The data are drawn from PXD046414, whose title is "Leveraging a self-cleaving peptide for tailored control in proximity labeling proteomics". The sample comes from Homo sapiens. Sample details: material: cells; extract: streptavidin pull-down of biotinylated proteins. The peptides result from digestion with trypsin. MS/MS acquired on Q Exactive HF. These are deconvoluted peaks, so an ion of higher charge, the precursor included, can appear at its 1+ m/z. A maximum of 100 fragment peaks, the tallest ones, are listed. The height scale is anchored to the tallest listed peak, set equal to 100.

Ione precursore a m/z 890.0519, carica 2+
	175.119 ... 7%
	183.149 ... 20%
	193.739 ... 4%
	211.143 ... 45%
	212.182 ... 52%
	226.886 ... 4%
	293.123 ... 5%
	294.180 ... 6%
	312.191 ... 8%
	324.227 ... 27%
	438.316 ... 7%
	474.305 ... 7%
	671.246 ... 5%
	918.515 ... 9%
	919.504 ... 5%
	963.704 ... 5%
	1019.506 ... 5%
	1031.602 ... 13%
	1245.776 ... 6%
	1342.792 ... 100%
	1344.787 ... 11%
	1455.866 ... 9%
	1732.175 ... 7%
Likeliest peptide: LPILPTLLTTLEVSLR (90%)
Modifications: none; Calculated mass: 1778.0917 Da; Matched intensity: 68%; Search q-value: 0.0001; Protein match: Nucleoporin NUP188 (NUP188, Q5SRE5); Species: Homo sapiens; Neutral mass: 1778.089 Da; Residues whose order the peaks leave open: L1-P2, P5-L7, T9-E12, V13-L15
Fragment assignments:
175.119: y1
183.149: a2
211.143: b2
294.180: internal LPT-H2O
312.191: internal LPT
324.227: b3
474.305: y4
918.515: y8
1031.602: y9
1342.792: y12
1455.866: y13